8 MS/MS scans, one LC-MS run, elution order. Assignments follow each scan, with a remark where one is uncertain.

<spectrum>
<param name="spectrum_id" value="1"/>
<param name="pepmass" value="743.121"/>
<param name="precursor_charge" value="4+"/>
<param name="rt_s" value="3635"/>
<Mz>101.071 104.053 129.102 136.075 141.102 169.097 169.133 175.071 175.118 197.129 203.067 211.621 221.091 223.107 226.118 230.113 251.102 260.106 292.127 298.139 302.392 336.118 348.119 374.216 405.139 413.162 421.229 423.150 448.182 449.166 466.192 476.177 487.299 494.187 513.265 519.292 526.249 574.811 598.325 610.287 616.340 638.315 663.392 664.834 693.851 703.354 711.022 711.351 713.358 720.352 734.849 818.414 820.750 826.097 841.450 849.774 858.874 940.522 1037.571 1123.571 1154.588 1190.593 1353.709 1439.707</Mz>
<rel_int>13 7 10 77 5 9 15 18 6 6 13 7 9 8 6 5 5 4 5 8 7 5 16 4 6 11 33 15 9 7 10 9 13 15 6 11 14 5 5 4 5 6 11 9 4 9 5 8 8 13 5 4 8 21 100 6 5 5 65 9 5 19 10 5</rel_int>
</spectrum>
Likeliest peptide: N[Deamidated]SYGAPAEDIKQNQVSTQPVPQEPSRK - 90%
PTMs: deamidation on N1 | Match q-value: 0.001 | Neutral mass: 2968.455 Da
Peak annotations:
m/z 101.071: immonium Q
m/z 129.102: y1-H2O
m/z 136.075: immonium Y
m/z 141.102: int AP-CO
m/z 169.097: int AP
m/z 169.133: int PV-CO
m/z 175.071: a2
m/z 197.129: int PV
m/z 203.067: b2
m/z 221.091: int YG
m/z 223.107: int SY-CO
m/z 226.118: int QP
m/z 230.113: int TQ
m/z 251.102: int SY
m/z 292.127: int YGA
m/z 298.139: int PAE
m/z 348.119: b3-H2O
m/z 405.139: b4-H2O
m/z 413.162: int PAED
m/z 421.229: y7^2+
m/z 423.150: b4
m/z 466.192: a5
m/z 476.177: b5-H2O
m/z 487.299: y4
m/z 494.187: b5
m/z 519.292: y9^2+
m/z 526.249: int PAEDI
m/z 574.811: y10-NH3^2+
m/z 598.325: y5-H2O
m/z 616.340: y5
m/z 826.097: y22^3+
m/z 841.450: y7
m/z 849.774: y23^3+
m/z 940.522: y8
m/z 1037.571: y9
m/z 1154.588: y20^2+
m/z 1353.709: y12

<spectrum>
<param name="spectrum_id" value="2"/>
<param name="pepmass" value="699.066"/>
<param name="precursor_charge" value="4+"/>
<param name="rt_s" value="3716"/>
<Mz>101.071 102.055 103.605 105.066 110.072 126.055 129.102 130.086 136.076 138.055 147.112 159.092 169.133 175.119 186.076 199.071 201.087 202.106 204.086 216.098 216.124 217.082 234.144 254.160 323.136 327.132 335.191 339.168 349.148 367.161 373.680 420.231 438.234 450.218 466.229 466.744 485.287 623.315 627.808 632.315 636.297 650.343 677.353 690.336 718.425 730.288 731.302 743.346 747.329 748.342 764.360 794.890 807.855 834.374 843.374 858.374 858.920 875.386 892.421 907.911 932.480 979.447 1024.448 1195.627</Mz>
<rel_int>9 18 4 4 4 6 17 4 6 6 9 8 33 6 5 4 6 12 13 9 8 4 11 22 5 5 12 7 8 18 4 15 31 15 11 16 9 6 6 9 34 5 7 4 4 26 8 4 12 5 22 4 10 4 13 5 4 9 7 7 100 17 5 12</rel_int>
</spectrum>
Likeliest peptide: RPPS[Phospho]PDPNTKVSEEAESQQWDTSK - 85% or RPPSPDPNTKVS[Phospho]EEAESQQWDTSK - 5%
The doubt is over which residue is modified.
PTMs: phosphorylation on S4 | Neutral mass: 2792.235 Da
Peak annotations under the best match:
m/z 101.071: immonium Q
m/z 102.055: immonium E
m/z 129.102: y1-H2O
m/z 130.086: y1-NH3
m/z 147.112: y1
m/z 159.092: y3-H2O^2+
m/z 234.144: y2
m/z 254.160: b2
m/z 327.132: int DPN
m/z 335.191: y3
m/z 373.680: y6-H2O^2+
m/z 420.231: b4-H3PO4
m/z 450.218: y4
m/z 632.315: b6-H3PO4
m/z 636.297: y5
m/z 730.288: b6
m/z 731.302: b6 M+1
m/z 743.346: b13^2+
m/z 747.329: y6-NH3
m/z 748.342: y6-NH3 M+1
m/z 764.360: y6
m/z 807.855: b14^2+
m/z 834.374: b15-H2O^2+
m/z 843.374: b15^2+
m/z 858.920: b16-H3PO4^2+
m/z 875.386: y7-NH3
m/z 892.421: y7
m/z 907.911: b16^2+
m/z 979.447: y8

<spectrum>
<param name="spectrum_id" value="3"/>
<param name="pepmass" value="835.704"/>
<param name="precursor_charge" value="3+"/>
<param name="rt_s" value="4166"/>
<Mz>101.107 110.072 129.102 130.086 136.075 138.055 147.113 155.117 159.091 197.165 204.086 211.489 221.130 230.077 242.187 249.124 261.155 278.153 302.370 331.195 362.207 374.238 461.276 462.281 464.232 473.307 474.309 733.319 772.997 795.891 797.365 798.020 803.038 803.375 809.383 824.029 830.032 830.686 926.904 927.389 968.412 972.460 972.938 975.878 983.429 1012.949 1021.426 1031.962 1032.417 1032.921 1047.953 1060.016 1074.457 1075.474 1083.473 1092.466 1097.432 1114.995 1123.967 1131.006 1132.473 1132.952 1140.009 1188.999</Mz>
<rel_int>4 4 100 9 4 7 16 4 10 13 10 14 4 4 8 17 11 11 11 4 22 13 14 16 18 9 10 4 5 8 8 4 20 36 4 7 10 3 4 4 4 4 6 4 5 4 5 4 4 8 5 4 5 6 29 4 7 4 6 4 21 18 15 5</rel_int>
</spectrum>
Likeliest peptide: KIAELEEERSQGS[Phospho]TSNSDWMK - 50% or KIAELEEERS[Phospho]QGSTSNSDWMK - 35% or KIAELEEERSQGSTS[Phospho]NSDWMK - 5%
The doubt is over which residue is modified.
Neutral mass: 2504.090 Da
Peak annotations under the best match:
m/z 101.107: a1
m/z 129.102: y1-H2O
m/z 130.086: y1-NH3
m/z 147.113: y1
m/z 159.091: immonium W
m/z 242.187: b2
m/z 278.153: y2
m/z 464.232: y3
m/z 733.319: y13-H3PO4^2+
m/z 803.038: prec-H3PO4^3+
m/z 803.375: prec-H3PO4^3+ M+1
m/z 830.032: prec-NH3^3+
m/z 968.412: y8
m/z 972.460: b18-H3PO4^2+
m/z 975.878: y16^2+
m/z 983.429: y17-H3PO4^2+
m/z 1021.426: b18^2+
m/z 1032.417: y17^2+
m/z 1032.921: y17^2+ M+1
m/z 1047.953: y18-H3PO4^2+
m/z 1083.473: y19-H3PO4^2+
m/z 1131.006: b20-H3PO4^2+
m/z 1132.473: y19^2+
m/z 1140.009: y20-H3PO4^2+
m/z 1188.999: y20^2+

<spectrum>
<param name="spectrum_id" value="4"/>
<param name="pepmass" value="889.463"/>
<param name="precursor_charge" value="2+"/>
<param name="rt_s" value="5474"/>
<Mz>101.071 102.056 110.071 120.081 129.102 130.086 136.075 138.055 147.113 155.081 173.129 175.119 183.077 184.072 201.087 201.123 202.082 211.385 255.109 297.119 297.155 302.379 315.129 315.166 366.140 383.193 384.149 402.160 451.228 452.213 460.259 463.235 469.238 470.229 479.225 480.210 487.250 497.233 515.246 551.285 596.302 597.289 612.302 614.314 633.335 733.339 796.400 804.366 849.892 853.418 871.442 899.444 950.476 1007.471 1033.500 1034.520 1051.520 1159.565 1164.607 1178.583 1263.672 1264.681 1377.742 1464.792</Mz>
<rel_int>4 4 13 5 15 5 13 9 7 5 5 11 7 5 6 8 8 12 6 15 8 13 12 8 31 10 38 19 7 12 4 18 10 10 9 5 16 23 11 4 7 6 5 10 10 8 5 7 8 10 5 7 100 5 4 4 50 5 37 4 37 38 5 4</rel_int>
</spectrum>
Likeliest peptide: EANSIVITPGYGLC[Propionamide]AAK - 70%
Neutral mass: 1776.911 Da
Peak annotations:
m/z 102.056: a1
m/z 129.102: y1-H2O
m/z 130.086: y1-NH3
m/z 136.075: immonium Y
m/z 147.113: y1
m/z 155.081: int PG
m/z 183.077: b2-H2O
m/z 184.072: int NS-H2O
m/z 201.087: b2
m/z 201.123: y2-NH3
m/z 202.082: int NS
m/z 297.119: b3-H2O
m/z 297.155: int NSI-H2O
m/z 315.129: b3
m/z 315.166: int NSI
m/z 384.149: b4-H2O
m/z 402.160: b4
m/z 463.235: y4
m/z 487.250: a5
m/z 497.233: b5-H2O
m/z 515.246: b5
m/z 596.302: b6-H2O
m/z 597.289: b6-NH3
m/z 614.314: b6
m/z 633.335: y6
m/z 796.400: y7
m/z 853.418: y8
m/z 950.476: y9
m/z 1033.500: y10-H2O
m/z 1034.520: y10-H2O M+1
m/z 1051.520: y10
m/z 1164.607: y11
m/z 1263.672: y12
m/z 1264.681: y12 M+1

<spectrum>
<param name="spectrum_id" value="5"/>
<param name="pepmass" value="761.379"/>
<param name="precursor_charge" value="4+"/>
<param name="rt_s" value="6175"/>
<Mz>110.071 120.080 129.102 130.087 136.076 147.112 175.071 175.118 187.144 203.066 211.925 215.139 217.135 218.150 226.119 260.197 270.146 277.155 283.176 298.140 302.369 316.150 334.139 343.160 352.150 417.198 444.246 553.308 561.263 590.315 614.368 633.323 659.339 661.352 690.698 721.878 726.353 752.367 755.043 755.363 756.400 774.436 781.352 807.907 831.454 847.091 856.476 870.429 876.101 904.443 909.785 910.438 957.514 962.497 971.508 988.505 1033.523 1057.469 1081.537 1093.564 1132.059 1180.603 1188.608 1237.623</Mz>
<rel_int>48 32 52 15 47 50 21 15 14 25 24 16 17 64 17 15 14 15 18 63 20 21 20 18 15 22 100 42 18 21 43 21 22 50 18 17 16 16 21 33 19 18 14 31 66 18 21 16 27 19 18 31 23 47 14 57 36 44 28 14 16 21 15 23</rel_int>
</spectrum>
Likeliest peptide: DSITSYLTGEPGKIEAN[Deamidated]GNHTAEVIPEAK - 90%
PTMs: deamidation on N17 | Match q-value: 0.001 | Neutral mass: 3041.487 Da
Peak annotations:
m/z 110.071: immonium H
m/z 129.102: y1-H2O
m/z 130.087: y1-NH3
m/z 136.076: immonium Y
m/z 147.112: y1
m/z 175.071: a2
m/z 187.144: int IT-CO
m/z 203.066: b2
m/z 215.139: int IT
m/z 218.150: y2
m/z 277.155: int YL
m/z 283.176: int PGK
m/z 298.140: b3-H2O
m/z 316.150: b3
m/z 334.139: int TSY-H2O
m/z 352.150: int TSY
m/z 417.198: b4
m/z 444.246: y4
m/z 633.323: y12^2+
m/z 659.339: y19^3+
m/z 726.353: y14^2+
m/z 755.043: y22^3+
m/z 847.091: y24^3+
m/z 856.476: y8
m/z 876.101: y25^3+
m/z 909.785: y26^3+
m/z 957.514: y9
m/z 988.505: y19^2+
m/z 1081.537: y21^2+
m/z 1132.059: y22^2+
m/z 1188.608: y23^2+

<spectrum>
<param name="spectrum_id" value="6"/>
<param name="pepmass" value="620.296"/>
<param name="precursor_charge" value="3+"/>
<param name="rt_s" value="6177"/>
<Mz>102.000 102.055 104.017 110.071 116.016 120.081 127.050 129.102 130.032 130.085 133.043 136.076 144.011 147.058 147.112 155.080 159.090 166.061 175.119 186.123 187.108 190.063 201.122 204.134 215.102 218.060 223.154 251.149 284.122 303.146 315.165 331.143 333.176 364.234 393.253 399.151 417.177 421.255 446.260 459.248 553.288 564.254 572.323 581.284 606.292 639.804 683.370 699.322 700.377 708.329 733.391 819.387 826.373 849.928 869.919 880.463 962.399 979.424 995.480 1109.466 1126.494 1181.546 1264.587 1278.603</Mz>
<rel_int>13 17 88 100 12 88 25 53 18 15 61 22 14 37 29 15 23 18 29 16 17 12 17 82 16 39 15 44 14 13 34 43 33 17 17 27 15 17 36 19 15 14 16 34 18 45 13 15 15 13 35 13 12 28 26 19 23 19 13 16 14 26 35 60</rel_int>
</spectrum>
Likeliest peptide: C[Carbamidomethyl]GIIHPGEDFLC[Propionamide]LEGK - 20% or C[Carbamidomethyl]GILHPGEDFLC[Propionamide]LEGK - 20%
Mass alone cannot separate the I and L versions.
Neutral mass: 1857.866 Da
Peak annotations under the best match:
m/z 102.055: immonium E
m/z 110.071: immonium H
m/z 120.081: immonium F
m/z 129.102: y1-H2O
m/z 130.085: y1-NH3
m/z 133.043: a1
m/z 147.112: y1
m/z 155.080: int PG
m/z 186.123: y2-H2O
m/z 187.108: y2-NH3
m/z 190.063: a2
m/z 204.134: y2
m/z 218.060: b2
m/z 223.154: int IH-CO
m/z 251.149: int IH
m/z 284.122: int PGE
m/z 303.146: a3
m/z 315.165: y3-H2O
m/z 331.143: b3
m/z 333.176: y3
m/z 364.234: int IIH
m/z 399.151: int PGED
m/z 417.177: int C[Propionamide]LE
m/z 421.255: int GIIH
m/z 446.260: y4
m/z 553.288: a5
m/z 581.284: b5
m/z 639.804: y11^2+
m/z 699.322: y12-H2O^2+
m/z 708.329: y12^2+
m/z 733.391: y6
m/z 849.928: y15^2+
m/z 880.463: y7
m/z 979.424: b9
m/z 995.480: y8
m/z 1126.494: b10
m/z 1181.546: y10
m/z 1278.603: y11

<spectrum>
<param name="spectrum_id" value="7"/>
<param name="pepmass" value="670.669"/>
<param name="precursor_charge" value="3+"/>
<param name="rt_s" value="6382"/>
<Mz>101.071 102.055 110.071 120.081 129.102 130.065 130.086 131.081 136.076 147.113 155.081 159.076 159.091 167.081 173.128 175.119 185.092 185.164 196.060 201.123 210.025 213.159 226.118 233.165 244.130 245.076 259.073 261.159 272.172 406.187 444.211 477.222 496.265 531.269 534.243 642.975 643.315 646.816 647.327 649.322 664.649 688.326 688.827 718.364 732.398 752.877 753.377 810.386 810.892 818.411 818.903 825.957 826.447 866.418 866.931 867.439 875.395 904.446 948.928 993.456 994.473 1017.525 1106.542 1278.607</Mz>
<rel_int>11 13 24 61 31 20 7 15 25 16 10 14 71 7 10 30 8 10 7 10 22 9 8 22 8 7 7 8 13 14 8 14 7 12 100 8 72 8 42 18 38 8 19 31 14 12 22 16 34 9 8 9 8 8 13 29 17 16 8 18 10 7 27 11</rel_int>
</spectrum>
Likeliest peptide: SATDPVGHEVIWALGAGC[Propionamide]R - 75%
Neutral mass: 2008.985 Da
Peak annotations:
m/z 102.055: immonium E
m/z 110.071: immonium H
m/z 131.081: a2
m/z 159.076: b2
m/z 159.091: immonium W
m/z 175.119: y1
m/z 185.164: int VI-CO
m/z 213.159: int VI
m/z 406.187: y3
m/z 444.211: y8-NH3^2+
m/z 477.222: y4
m/z 534.243: y5
m/z 646.816: b12^2+
m/z 647.327: y6
m/z 718.364: y7
m/z 866.931: y16-H2O^2+
m/z 904.446: y8
m/z 993.456: b10
m/z 994.473: b10 M+1
m/z 1017.525: y9
m/z 1106.542: b11

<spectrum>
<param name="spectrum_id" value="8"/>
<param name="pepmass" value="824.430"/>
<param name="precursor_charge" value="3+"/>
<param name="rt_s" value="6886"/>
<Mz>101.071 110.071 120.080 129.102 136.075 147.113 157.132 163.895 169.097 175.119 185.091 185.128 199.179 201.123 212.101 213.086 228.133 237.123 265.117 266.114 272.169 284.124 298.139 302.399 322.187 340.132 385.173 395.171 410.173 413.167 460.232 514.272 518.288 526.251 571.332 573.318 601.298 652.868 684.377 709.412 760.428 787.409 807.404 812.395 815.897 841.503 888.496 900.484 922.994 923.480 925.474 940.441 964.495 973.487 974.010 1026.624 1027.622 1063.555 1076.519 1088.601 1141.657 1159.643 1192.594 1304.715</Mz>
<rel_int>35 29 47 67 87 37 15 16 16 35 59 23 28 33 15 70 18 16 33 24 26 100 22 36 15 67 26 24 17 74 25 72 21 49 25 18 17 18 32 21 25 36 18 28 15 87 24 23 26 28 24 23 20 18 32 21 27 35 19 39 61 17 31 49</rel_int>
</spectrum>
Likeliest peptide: DPAELTYYTLYN[Deamidated]GKPLLGTAAAK - 98%
PTMs: deamidation on N12 | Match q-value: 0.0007 | Neutral mass: 2470.268 Da
Peak annotations:
m/z 129.102: y1-H2O
m/z 136.075: immonium Y
m/z 147.113: y1
m/z 169.097: int PA
m/z 185.091: a2
m/z 201.123: y2-NH3
m/z 213.086: b2
m/z 237.123: int TY-CO
m/z 265.117: int TY
m/z 266.114: b3-H2O
m/z 284.124: b3
m/z 298.139: int PAE
m/z 385.173: a4
m/z 413.167: b4
m/z 518.288: y6
m/z 526.251: b5
m/z 571.332: y12^2+
m/z 652.868: y13^2+
m/z 709.412: y14^2+
m/z 815.897: b14^2+
m/z 841.503: y9
m/z 922.994: y17^2+
m/z 964.495: y18-H2O^2+
m/z 1026.624: y11
m/z 1027.622: y11 M+1
m/z 1141.657: y12
m/z 1304.715: y13

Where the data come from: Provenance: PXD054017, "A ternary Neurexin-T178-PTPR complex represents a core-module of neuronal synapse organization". The study covers Mus musculus and Rattus norvegicus. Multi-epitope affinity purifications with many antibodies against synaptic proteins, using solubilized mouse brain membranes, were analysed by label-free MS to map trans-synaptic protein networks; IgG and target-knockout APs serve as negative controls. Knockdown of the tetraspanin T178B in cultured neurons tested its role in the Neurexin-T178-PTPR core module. Sample conditions: material: brain membrane fraction; treatment: none (input membranes); method: Q Exactive HF-X, HCD top25. Digestion enzyme: trypsin. For these spectra the fragmentation method was HCD.